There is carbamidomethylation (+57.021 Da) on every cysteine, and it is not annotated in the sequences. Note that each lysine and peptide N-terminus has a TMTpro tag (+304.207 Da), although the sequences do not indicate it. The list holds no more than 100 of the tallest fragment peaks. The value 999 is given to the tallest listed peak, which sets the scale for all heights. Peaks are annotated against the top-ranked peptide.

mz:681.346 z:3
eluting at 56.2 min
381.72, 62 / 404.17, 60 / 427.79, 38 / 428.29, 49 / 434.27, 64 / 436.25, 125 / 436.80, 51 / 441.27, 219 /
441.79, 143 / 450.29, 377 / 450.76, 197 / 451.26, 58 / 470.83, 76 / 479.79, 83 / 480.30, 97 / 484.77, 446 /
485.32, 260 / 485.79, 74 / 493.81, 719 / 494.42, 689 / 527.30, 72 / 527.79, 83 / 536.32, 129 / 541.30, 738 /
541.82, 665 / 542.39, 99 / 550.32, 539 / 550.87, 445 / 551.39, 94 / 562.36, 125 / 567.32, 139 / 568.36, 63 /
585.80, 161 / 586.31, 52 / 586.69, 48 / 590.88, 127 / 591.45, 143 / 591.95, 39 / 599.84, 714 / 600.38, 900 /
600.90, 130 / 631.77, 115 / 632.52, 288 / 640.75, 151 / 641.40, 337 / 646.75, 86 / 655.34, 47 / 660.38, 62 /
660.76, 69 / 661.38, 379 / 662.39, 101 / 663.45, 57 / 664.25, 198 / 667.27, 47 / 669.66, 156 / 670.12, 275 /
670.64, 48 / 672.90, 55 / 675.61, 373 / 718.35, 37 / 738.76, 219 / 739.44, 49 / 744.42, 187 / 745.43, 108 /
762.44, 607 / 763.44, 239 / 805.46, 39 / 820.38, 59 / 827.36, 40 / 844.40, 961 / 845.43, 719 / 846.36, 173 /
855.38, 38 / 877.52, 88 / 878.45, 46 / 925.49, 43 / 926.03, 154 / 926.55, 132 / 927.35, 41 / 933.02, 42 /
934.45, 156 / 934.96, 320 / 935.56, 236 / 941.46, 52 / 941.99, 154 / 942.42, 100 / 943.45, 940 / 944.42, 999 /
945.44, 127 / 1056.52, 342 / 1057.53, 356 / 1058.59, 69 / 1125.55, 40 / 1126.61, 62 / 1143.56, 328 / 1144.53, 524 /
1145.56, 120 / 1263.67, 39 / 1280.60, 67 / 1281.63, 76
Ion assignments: y3 = 404.17, b1 = 434.27, b5²⁺ = 450.29, b6²⁺ = 493.81, b7²⁺ = 550.32, b2 = 562.36, y4 = 567.32, y4 isotope = 568.36, b8-H2O²⁺ = 590.88, b8²⁺ = 599.84, y10-H2O²⁺ = 631.77, y10²⁺ = 640.75, b3 = 661.38, b3 isotope = 662.39, y5-NH3 = 664.25, p-H2O³⁺ = 675.61, b4-H2O = 744.42, b4 = 762.44, b4 isotope = 763.44, y6-NH3 = 827.36, y6 = 844.40, b13²⁺ = 934.96, y7 = 943.45, y8 = 1056.52, y9-H2O = 1125.55, y9 = 1143.56, y10 = 1280.60
Suggested sequence: EQVTHSLVYNYNDR (secure, 99%)
Modifications: only the fixed ones
Chemical formula: C83[13C]7H137N23[15N]2O29
Matched intensity: 39%
Bond coverage: 11 of 13
Species: Streptomyces formicae
Order not fixed by the main ion series: Y9-N10, N12-D13

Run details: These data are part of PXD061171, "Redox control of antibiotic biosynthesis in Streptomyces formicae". This sample is of Streptomyces formicae origin. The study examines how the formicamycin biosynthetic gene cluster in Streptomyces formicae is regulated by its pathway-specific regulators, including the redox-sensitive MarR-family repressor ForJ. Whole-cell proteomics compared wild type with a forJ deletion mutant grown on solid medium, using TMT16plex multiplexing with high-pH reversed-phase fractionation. Recorded for this sample: material: whole-cell biomass; medium: SFM agar; time: 5 days growth. Digest: trypsin. Measured on Orbitrap Eclipse (CID). The fragment scans are low resolution (about ±0.5 m/z).